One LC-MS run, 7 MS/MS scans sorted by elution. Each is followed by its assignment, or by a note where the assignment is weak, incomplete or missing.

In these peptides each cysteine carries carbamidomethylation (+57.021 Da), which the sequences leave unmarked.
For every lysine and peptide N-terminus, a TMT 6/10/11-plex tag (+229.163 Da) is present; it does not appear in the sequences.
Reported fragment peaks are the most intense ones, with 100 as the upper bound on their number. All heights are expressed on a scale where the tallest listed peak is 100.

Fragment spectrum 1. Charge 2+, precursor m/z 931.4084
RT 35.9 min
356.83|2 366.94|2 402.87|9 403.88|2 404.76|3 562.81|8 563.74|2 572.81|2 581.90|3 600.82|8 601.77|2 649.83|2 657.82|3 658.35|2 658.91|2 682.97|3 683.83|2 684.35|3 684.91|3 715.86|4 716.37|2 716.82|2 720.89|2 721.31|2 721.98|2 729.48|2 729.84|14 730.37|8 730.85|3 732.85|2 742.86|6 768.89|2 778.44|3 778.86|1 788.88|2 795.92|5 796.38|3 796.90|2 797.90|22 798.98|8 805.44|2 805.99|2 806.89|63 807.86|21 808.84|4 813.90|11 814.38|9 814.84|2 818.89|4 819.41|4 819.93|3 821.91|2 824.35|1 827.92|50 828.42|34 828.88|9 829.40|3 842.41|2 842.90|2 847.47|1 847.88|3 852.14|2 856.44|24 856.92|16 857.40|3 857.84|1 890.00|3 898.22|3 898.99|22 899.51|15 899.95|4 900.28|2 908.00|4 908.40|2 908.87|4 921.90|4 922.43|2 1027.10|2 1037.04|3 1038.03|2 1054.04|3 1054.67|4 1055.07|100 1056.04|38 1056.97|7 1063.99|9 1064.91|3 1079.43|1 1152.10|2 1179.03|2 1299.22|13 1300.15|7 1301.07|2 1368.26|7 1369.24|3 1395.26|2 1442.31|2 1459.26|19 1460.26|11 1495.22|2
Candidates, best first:
1. HSQTDQEPM(+15.99)CPVGM - possible, 60%
2. HSQTDQEP(+15.99)MCPVGM - possible, 40%
The doubt is over which residue is modified.
Neutral mass: 1860.802 Da
Matched peaks (first sequence): y4+ 402.87 | y4+ isotope 403.88 | y5+ 562.81 | y5+ isotope 563.74 | b3+ 581.90 | b4+ 682.97 | b10++ 729.84 | b5+ 797.90 | b5+ isotope 798.98 | y7+ 806.89 | y7+ isotope 807.86 | b12++ 827.92 | b13++ 856.44 | a6+ 898.22 | b6-H2O+ 908.00 | b7-H2O+ 1037.04 | b7+ 1055.07 | b7+ isotope 1056.04 | y9+ 1063.99 | y9+ isotope 1064.91 | b9+ 1299.22 | b9+ isotope 1300.15 | b10+ 1459.26 | b10+ isotope 1460.26

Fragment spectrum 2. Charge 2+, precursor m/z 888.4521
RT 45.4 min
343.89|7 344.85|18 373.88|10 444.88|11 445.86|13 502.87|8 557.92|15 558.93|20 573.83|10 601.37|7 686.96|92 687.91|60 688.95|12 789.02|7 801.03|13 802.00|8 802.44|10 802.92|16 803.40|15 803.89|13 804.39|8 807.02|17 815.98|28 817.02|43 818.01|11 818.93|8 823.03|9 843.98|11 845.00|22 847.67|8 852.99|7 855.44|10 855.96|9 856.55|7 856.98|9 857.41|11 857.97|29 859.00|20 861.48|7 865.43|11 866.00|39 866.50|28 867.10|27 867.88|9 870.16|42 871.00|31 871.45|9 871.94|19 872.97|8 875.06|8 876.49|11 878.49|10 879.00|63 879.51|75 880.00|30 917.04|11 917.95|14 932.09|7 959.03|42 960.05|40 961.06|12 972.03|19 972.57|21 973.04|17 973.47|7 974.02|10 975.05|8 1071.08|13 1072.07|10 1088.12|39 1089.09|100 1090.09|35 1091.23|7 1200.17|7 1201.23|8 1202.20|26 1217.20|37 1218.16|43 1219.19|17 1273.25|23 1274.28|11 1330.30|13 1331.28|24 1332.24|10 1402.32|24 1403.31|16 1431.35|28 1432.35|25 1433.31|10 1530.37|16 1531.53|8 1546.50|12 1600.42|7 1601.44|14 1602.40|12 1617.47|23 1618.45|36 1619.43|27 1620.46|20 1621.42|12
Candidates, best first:
1. N(+0.98)TIEETGNLAEQAR - possible, 60%
2. NTIEETGN(+0.98)LAEQAR - unlikely, 15%
3. none of these - unlikely, 25%
The doubt is over which residue is modified.
Neutral mass: 1774.890 Da
Matched peaks (first sequence): b1+ 344.85 | y3+ 373.88 | b2+ 445.86 | y4+ 502.87 | b3+ 558.93 | y5+ 573.83 | y6+ 686.96 | a5+ 789.02 | y7+ 801.03 | y7+ isotope 802.00 | b5+ 817.02 | b5+ isotope 818.01 | y8+ 857.97 | y8+ isotope 859.00 | p-H2O++ 879.51 | y9+ 959.03 | b8-H2O+ or y10-NH3+ 1071.08 | y10+ 1088.12 | b8+ 1089.09 | b8+ isotope 1090.09 | y11-NH3+ 1200.17 | b9+ 1202.20 | y11+ 1217.20 | b10+ 1273.25 | b10+ isotope 1274.28 | y12+ 1330.30 | b11+ 1402.32 | b11+ isotope 1403.31 | y13+ 1431.35 | y13+ isotope 1432.35 | b12+ 1530.37 | b12+ isotope 1531.53 | b13+ 1601.44 | b13+ isotope 1602.40

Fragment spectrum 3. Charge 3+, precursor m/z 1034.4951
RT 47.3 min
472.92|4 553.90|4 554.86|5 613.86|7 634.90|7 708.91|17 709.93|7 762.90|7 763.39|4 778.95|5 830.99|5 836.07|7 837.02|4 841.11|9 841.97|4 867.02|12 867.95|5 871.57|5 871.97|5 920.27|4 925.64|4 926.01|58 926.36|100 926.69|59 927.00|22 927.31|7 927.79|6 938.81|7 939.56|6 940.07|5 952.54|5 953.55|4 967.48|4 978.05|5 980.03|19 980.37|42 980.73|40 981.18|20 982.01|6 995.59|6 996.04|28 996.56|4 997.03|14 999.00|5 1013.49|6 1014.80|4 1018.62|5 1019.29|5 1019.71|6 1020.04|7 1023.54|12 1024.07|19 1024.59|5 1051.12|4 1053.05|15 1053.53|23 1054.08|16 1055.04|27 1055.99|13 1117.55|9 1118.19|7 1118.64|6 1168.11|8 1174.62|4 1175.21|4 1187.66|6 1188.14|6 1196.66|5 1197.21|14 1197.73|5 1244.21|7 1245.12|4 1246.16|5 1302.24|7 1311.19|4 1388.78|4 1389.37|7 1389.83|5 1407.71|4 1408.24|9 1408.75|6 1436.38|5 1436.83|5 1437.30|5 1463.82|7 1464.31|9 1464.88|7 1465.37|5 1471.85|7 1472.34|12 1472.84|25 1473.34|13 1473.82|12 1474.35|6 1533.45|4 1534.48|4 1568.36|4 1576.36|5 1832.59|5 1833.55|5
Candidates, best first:
1. GPTEYYDTYQEKGDEGTP(+15.99)GPP(+15.99)GPR - possible, 40%
2. GPTEYYDTYQEKGDEGTPGPP(+15.99)GP(+15.99)R - unlikely, 15%
3. GPTEYYDTYQEKGDEGTPGP(+15.99)P(+15.99)GPR - unlikely, 5%
4. GPTEYYDTYQEKGDEGTP(+15.99)GPPGP(+15.99)R - unlikely, 5%
5. none of these - unlikely, 35%
The doubt is over which residue is modified.
Neutral mass: 3100.463 Da
Matched peaks (first sequence): b4+ 613.86 | y7+ 708.91 | y7+ isotope 709.93 | y9+ 867.02 | y9+ isotope 867.95 | b6+ 940.07 | b13++ 995.59 | y10+ 996.04 | y17++ 1024.07 | b14++ 1053.53 | b7+ 1055.04 | b7+ isotope 1055.99 | b15++ 1117.55 | y12+ 1168.11 | b17++ 1197.21 | y23++ 1408.24 | b23++ 1464.31 | b11+ 1576.36

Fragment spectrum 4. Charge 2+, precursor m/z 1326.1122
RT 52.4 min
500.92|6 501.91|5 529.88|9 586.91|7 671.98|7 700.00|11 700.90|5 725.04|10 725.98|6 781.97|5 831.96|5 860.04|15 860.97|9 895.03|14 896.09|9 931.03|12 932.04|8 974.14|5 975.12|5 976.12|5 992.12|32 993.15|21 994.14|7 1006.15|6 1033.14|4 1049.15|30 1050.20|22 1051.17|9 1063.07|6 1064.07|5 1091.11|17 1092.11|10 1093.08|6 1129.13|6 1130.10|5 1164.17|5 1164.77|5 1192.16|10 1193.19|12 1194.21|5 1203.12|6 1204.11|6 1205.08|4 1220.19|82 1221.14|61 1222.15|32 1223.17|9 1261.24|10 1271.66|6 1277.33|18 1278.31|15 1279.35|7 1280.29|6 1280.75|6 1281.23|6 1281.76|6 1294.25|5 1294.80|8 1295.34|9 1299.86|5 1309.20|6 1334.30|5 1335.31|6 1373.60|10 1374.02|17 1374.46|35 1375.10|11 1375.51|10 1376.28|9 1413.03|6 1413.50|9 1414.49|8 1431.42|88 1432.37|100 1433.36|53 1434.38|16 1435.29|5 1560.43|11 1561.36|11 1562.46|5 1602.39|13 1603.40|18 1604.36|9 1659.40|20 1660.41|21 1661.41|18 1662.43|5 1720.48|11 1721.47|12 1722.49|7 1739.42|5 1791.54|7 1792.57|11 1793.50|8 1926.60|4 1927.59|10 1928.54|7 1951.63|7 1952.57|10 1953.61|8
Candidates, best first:
1. GNEGLCACEPGPMGPP(+15.99)GPP(+15.99)GLP(+15.99)GR - possible, 60%
2. none of these - possible, 40%
Neutral mass: 2650.210 Da
Matched peaks: b3+ 529.88 | b4+ 586.91 | a5+ 671.98 | b5+ 700.00 | b5+ isotope 700.90 | y7+ 725.04 | y8+ 781.97 | b6+ 860.04 | b6+ isotope 860.97 | y9+ 895.03 | b7+ 931.03 | b7+ isotope 932.04 | y10-H2O+ 974.14 | y10-NH3+ 975.12 | y10+ 992.12 | y10+ isotope 993.15 | y11+ 1049.15 | y11+ isotope 1050.20 | a8+ 1063.07 | b8+ 1091.11 | b8+ isotope 1092.11 | a9+ 1192.16 | b9-NH3+ 1203.12 | b9+ 1220.19 | b9+ isotope 1221.14 | y13+ 1277.33 | y13+ isotope 1278.31 | y14+ 1334.30 | b11+ 1374.46 | y15+ 1431.42 | y16+ 1560.43 | y16+ isotope 1561.36 | b13+ 1602.39 | b14+ 1659.40 | b14+ isotope 1660.41 | y17+ 1720.48 | y17+ isotope 1721.47 | b15-NH3+ 1739.42 | y18+ 1791.54 | b17+ 1926.60 | y19+ 1951.63 | y19+ isotope 1952.57

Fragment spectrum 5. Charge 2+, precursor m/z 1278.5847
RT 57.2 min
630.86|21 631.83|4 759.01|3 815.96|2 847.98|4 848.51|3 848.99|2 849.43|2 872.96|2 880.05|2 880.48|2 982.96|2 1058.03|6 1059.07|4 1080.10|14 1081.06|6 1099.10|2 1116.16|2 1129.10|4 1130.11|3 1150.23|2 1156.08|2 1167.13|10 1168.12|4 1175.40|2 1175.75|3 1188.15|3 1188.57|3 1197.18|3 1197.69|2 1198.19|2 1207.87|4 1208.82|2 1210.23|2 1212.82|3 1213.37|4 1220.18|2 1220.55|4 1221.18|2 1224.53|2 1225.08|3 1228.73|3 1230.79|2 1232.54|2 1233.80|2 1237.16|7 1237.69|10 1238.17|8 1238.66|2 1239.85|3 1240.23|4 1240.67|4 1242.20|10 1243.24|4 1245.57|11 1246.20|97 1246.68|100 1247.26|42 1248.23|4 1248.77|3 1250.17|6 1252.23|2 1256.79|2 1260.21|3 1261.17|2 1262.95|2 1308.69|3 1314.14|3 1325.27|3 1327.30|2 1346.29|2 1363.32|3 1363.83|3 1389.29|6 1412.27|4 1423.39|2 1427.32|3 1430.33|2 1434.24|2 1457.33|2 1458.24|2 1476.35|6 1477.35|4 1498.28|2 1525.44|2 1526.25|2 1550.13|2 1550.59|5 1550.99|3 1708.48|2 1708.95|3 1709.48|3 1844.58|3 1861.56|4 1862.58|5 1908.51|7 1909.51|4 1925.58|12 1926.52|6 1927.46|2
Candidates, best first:
1. TGAGDQGGGQALM(+15.99)SPGSCLEDFR - possible, 55%
2. none of these - possible, 45%
Neutral mass: 2555.155 Da
Matched peaks: b5+ 630.86 | b5+ isotope 631.83 | b6+ 759.01 | b7+ 815.96 | b8+ 872.96 | y8+ 982.96 | b10+ 1058.03 | b10+ isotope 1059.07 | y9+ 1080.10 | y9+ isotope 1081.06 | b11+ 1129.10 | b11+ isotope 1130.11 | y10+ 1167.13 | y10+ isotope 1168.12 | b12+ 1242.20 | b12+ isotope 1243.24 | y11+ 1314.14 | b13+ 1389.29 | y12+ 1427.32 | b14+ 1476.35 | b14+ isotope 1477.35 | y13+ 1498.28 | y18-NH3+ 1908.51 | y18-NH3+ isotope 1909.51 | y18+ 1925.58 | y18+ isotope 1926.52

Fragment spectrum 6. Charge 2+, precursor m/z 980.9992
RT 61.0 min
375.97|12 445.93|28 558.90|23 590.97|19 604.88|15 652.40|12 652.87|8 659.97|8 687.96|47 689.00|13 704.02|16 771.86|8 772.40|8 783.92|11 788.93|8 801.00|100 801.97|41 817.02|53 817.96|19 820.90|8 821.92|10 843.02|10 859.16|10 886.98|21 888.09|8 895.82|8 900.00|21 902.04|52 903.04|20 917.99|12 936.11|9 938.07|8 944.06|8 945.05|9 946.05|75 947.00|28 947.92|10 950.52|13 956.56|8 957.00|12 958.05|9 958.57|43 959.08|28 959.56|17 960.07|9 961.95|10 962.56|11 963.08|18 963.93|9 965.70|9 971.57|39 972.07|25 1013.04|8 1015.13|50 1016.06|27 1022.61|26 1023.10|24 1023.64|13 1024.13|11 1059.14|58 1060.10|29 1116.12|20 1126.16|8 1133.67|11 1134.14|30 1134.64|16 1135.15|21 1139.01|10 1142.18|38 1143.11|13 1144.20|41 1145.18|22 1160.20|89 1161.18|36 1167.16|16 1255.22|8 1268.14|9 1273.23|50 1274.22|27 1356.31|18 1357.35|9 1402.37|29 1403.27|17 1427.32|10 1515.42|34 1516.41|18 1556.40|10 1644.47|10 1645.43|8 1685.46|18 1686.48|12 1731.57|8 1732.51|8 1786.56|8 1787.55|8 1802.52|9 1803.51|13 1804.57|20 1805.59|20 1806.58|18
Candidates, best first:
1. SELEEQ(+0.98)LTPVAEETR - confident, 99%
Backbone bonds with an ion: 14 of 14 | Neutral mass: 1959.984 Da
Matched peaks: b2+ 445.93 | b3+ 558.90 | y5+ 604.88 | a4+ 659.97 | b4+ 687.96 | b4+ isotope 689.00 | y6+ 704.02 | a5+ 788.93 | y7+ 801.00 | y7+ isotope 801.97 | b5+ 817.02 | b5+ isotope 817.96 | y8+ 902.04 | y8+ isotope 903.04 | b6+ 946.05 | b6+ isotope 947.00 | p-H2O++ 971.57 | y9+ 1015.13 | y9+ isotope 1016.06 | b7+ 1059.14 | b7+ isotope 1060.10 | y10-H2O+ 1126.16 | b8-H2O+ 1142.18 | b8-H2O+ isotope 1143.11 | y10+ 1144.20 | y10+ isotope 1145.18 | b8+ 1160.20 | b8+ isotope 1161.18 | y11-H2O+ 1255.22 | y11+ 1273.23 | y11+ isotope 1274.22 | b10+ 1356.31 | b10+ isotope 1357.35 | y12+ 1402.37 | y12+ isotope 1403.27 | b11+ 1427.32 | y13+ 1515.42 | y13+ isotope 1516.41 | b12+ 1556.40 | y14+ 1644.47 | y14+ isotope 1645.43 | b13+ 1685.46 | b13+ isotope 1686.48 | b14+ 1786.56 | b14+ isotope 1787.55

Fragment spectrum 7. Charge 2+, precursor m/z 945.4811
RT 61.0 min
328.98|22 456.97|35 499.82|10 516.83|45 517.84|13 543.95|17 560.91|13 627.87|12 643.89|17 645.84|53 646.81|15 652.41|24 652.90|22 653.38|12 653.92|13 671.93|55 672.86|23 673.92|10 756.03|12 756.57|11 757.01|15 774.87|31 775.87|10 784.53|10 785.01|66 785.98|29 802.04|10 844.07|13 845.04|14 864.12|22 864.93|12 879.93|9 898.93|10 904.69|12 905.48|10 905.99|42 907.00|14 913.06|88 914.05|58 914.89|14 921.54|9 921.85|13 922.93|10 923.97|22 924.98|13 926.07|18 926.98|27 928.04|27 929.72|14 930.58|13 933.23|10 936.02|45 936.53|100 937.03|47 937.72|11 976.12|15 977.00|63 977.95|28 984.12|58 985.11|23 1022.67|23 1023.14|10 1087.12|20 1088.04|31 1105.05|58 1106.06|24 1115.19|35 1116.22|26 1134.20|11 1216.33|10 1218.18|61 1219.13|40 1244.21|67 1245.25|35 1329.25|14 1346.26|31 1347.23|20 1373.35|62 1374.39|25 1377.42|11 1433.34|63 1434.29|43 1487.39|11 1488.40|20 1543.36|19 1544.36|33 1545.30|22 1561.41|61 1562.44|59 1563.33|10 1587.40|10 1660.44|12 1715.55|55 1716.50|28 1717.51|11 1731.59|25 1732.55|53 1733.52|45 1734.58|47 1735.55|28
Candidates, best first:
1. VQSQLQAMQ(+0.98)ENVER - possible, 45%
2. VQSQLQ(+0.98)AMQENVER - possible, 45%
The doubt is over which residue is modified.
Neutral mass: 1888.948 Da
Matched peaks (first sequence): b2+ 456.97 | y4-NH3+ 499.82 | y4+ 516.83 | y4+ isotope 517.84 | b3+ 543.95 | y5-H2O+ 627.87 | a4+ 643.89 | y5+ 645.84 | y5+ isotope 646.81 | b4+ 671.93 | b4+ isotope 672.86 | a5+ or y6-H2O+ 757.01 | y6+ 774.87 | y6+ isotope 775.87 | b5+ 785.01 | b5+ isotope 785.98 | y7+ 905.99 | y7+ isotope 907.00 | b6+ 913.06 | b6+ isotope 914.05 | p-H2O++ 936.53 | p-NH3++ 937.03 | y8+ 977.00 | y8+ isotope 977.95 | b7+ 984.12 | b7+ isotope 985.11 | y9-H2O+ 1087.12 | y9+ 1105.05 | y9+ isotope 1106.06 | b8+ 1115.19 | b8+ isotope 1116.22 | y10+ 1218.18 | y10+ isotope 1219.13 | b9+ 1244.21 | b9+ isotope 1245.25 | y11-NH3+ 1329.25 | y11+ 1346.26 | y11+ isotope 1347.23 | b10+ 1373.35 | b10+ isotope 1374.39 | y12+ 1433.34 | y12+ isotope 1434.29 | b11+ 1487.39 | y13+ 1561.41 | y13+ isotope 1562.44 | b13+ 1715.55 | b13+ isotope 1716.50

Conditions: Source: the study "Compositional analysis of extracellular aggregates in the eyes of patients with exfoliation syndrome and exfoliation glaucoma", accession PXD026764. The analysed material came from Homo sapiens. Recorded for this sample: material: lens capsule; fraction: 17% acetonitrile elution step. The protease here was trypsin. Measured on Orbitrap Fusion (CID). Low-resolution MS/MS; allow 0.5 m/z on fragment masses.